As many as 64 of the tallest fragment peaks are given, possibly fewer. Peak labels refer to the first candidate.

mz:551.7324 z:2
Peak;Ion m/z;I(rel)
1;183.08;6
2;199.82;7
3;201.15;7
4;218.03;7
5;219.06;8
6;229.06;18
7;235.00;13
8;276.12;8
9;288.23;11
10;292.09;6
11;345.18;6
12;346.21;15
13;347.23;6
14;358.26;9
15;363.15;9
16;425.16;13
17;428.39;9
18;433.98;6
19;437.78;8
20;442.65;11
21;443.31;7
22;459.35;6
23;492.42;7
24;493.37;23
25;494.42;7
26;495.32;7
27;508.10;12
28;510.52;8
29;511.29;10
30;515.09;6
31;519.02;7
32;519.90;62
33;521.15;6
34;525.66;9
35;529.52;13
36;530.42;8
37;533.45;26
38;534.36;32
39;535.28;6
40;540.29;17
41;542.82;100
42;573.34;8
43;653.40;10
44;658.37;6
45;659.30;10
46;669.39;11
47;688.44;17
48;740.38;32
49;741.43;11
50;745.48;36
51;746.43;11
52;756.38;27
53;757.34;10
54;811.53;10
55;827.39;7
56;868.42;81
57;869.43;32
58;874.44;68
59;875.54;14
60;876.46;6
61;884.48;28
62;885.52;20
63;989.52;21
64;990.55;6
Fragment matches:
425.16: y3 +MM(ox)K
540.29: y4 +D
653.40: y5 +L
740.38: y6 +S
811.53: y7 +A
868.42: y8 +G
235.00: b2 +SM(ox)
292.09: b3 +G
363.15: b4 +A
276.12: y2-H2O
218.03: b2-NH3
345.18: b4-H2O
542.82: parent-H2O(2+)
741.43: y6 iso1
869.43: y8 iso1
Leading candidate: SM(ox)GASLDMM(ox)K
Conf.: 70%
Alternatives: SM(ox)GASLDM(ox)MK (30%)
Observed mass: 1101.450 Da

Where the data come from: The origin of the sample is Clostridioides difficile 050-P50-2011. Recorded for this sample: material: cells (cytoplasmic proteome); genotype: wild type; treatment: high iron; dose: 15 µM iron; time: exponential growth phase; medium: Clostridium difficile minimal medium (CDMM). Protein digestion was performed with trypsin. The measurements used LTQ Orbitrap Elite as the mass spectrometer and CID for fragmentation. Fragments were measured at unit resolution, so match them within 0.5 m/z.